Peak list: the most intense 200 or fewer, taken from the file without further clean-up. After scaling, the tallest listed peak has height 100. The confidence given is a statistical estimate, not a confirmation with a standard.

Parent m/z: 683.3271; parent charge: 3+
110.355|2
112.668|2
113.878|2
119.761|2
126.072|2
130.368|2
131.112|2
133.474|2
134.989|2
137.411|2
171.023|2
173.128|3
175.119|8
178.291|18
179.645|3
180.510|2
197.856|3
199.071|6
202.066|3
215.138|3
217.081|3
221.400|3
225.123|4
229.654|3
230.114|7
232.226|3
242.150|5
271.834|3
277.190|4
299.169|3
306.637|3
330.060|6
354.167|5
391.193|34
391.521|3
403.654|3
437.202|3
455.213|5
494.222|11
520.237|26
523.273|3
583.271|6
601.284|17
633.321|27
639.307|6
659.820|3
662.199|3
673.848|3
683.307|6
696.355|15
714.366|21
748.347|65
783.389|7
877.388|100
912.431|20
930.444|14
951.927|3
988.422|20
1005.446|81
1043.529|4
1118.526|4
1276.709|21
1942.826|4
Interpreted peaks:
  175.119 y1
  391.193 y3
  520.237 y4
  633.321 y5
  748.347 y6
  877.388 y7
  1005.446 y8
  1118.526 y9
  601.284 b5
  714.366 b6
  930.444 b8
  1043.529 b9
  988.422 y8-NH3
  494.222 y8-H2O^2
  225.123 b2-H2O
  354.167 b3-H2O
  455.213 b4-H2O
  583.271 b5-H2O
  696.355 b6-H2O
  783.389 b7-H2O
  912.431 b8-H2O
  215.138 a2
  199.071 internal SE-H2O
  217.081 internal SE
  230.114 internal TQ
  242.150 internal QI
Top hit: ELETQISELQEDLESER [high]
Molecular formula: C84H138N22O37
Theoretical neutral mass: 2046.9593 Da
Precursor error: +0.1 ppm
Cleavages seen: 10 of 16
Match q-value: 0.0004
From protein: Myosin-9 (Myh9, Q8VDD5)
Species: Mus musculus
Measured neutral mass: 2046.959 Da
Order taken from the database: E1-Q5, S7-E8, S15-E16

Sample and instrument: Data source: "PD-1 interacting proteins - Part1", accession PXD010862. Organism of origin: Mus musculus. Sample conditions: material: CD4+ effector T cells; extract: Strep-Tactin affinity purification of PD-1 complexes. The protease here was trypsin. Measured on Orbitrap Fusion Lumos. Peaks come from MaxQuant's processed lists, in which most multiply charged fragments are given as 1+.